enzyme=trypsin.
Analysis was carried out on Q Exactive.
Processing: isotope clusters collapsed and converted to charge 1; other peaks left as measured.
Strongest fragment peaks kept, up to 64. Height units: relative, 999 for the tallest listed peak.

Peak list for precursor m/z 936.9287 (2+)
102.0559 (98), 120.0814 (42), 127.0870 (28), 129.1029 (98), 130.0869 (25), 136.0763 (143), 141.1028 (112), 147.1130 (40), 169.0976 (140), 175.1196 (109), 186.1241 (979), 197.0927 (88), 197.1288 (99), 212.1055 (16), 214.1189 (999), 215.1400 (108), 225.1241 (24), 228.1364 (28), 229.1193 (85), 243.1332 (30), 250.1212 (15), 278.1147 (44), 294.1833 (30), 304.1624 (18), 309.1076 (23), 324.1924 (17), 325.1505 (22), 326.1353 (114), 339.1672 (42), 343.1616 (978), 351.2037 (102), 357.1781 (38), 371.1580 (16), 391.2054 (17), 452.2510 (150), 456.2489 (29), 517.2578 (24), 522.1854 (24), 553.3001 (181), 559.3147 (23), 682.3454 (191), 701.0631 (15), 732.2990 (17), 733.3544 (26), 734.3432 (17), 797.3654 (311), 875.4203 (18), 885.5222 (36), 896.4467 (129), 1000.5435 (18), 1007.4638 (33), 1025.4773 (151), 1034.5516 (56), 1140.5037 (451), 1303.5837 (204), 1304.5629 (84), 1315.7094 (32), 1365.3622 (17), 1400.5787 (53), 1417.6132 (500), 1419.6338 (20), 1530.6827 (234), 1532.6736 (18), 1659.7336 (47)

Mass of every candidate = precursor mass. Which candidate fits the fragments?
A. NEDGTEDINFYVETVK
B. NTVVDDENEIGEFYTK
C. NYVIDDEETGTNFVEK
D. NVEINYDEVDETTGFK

Which one? D, NVEINYDEVDETTGFK. Matched b and y ions by option: 1 for A, 1 for B, 2 for C and 18 for D.

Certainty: near certain
Peak identities: 102.0559 [immonium E]; 120.0814 [immonium F]; 129.1029 [y1-H2O]; 130.0869 [y1-NH3]; 136.0763 [immonium Y]; 147.1130 [y1]; 186.1241 [a2]; 197.0927 [b2-NH3]; 214.1189 [b2]; 215.1400 [int. EI-CO]; 225.1241 [int. EI-H2O]; 228.1364 [int. IN]; 229.1193 [int. VE]; 243.1332 [int. EI]; 250.1212 [int. NY-CO]; 278.1147 [int. NY]; 294.1833 [y2]; 325.1505 [b3-H2O]; 326.1353 [b3-NH3]; 339.1672 [int. EIN-H2O]; 343.1616 [b3]; 351.2037 [y3]; 357.1781 [int. EIN]; 452.2510 [y4]; 456.2489 [b4]; 522.1854 [int. NYDE]; 553.3001 [y5]; 682.3454 [y6]; 733.3544 [b6]; 797.3654 [y7]; 896.4467 [y8]; 1007.4638 [y9-H2O]; 1025.4773 [y9]; 1140.5037 [y10]; 1303.5837 [y11]; 1400.5787 [y12-NH3]; 1417.6132 [y12]; 1530.6827 [y13]; 1659.7336 [y14]